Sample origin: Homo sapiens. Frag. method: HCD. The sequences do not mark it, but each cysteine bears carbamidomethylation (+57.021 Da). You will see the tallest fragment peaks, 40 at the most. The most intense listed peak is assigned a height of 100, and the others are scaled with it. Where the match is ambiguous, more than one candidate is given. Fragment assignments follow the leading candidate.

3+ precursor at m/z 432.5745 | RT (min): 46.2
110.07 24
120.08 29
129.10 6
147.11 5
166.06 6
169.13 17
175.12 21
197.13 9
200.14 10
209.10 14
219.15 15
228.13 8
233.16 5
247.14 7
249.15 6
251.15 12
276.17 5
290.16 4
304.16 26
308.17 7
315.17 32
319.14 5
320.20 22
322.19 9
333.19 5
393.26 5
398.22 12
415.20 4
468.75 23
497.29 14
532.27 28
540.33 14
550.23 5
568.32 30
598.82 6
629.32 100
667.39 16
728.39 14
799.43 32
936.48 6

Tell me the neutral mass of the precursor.
Multiplying (m/z − 1.00728) by 3 gives a neutral mass of 1294.702 Da.

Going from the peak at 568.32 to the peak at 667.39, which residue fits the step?
The distance between the peaks is 99.07, which fits the residue mass of valine (V), 99.07.

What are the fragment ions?
| m/z | ion |
|---|---|
| 175.12 | y1 +R |
| 304.16 | y2 +E |
| 532.27 | y4 +VE |
| 629.32 | y5 +P |
| 315.17 | y5++ |
| 728.39 | y6 +V |
| 799.43 | y7 +A |
| 468.75 | y8++ +H |
| 598.82 | y10++ +FI |
| 247.14 | b2 +VF |
| 249.15 | b4++ +IH |
| 568.32 | b5 +A |
| 667.39 | b6 +V |
| 415.20 | y3-H2O |
| 219.15 | a2 |
| 540.33 | a5 |
| 169.13 | internal VP-CO |
| 197.13 | internal VP |
| 209.10 | internal HA |
| 251.15 | internal IH |
| 308.17 | internal HAV |
| 322.19 | internal IHA |
| 398.22 | internal FIH |
| 110.07 | imm H |
| 120.08 | imm F |

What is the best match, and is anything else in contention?
VFIHAVPVEER (99%)

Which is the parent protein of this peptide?
Heterogeneous nuclear ribonucleoprotein U-like protein 2 (HNRNPUL2, Q1KMD3), residues 429 to 439.

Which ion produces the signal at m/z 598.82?
What appears at m/z 598.82 is y10++, namely the last 10 residues (FIHAVPVEER), charge 2+.